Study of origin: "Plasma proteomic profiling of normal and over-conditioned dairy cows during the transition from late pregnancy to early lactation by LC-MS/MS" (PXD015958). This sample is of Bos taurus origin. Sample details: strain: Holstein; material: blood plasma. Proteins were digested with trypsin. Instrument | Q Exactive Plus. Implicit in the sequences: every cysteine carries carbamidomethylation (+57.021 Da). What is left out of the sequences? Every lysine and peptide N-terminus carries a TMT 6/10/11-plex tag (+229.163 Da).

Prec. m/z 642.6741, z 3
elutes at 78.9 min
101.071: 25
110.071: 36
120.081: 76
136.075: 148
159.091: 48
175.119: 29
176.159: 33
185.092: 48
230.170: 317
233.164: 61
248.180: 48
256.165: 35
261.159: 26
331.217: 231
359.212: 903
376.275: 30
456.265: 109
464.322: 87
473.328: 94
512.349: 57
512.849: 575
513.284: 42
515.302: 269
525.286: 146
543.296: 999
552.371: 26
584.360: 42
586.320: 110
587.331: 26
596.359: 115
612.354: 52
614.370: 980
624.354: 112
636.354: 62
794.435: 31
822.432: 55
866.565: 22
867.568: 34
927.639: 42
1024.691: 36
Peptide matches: {"YSVGWYQQVPGSGLR": "90%"}
Mods: only the fixed ones; Precursor error: +0.3 ppm; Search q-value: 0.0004; Source protein: Ig lamda chain variable region (A0A6B9SEF7); Position in protein: 34-48; Organism: Bos taurus
Explained peaks:
101.071 immonium Q
136.075 immonium Y
159.091 immonium W
175.119 y1
230.170 intact tag
586.320 y6
636.354 b4
794.435 a5
822.432 b5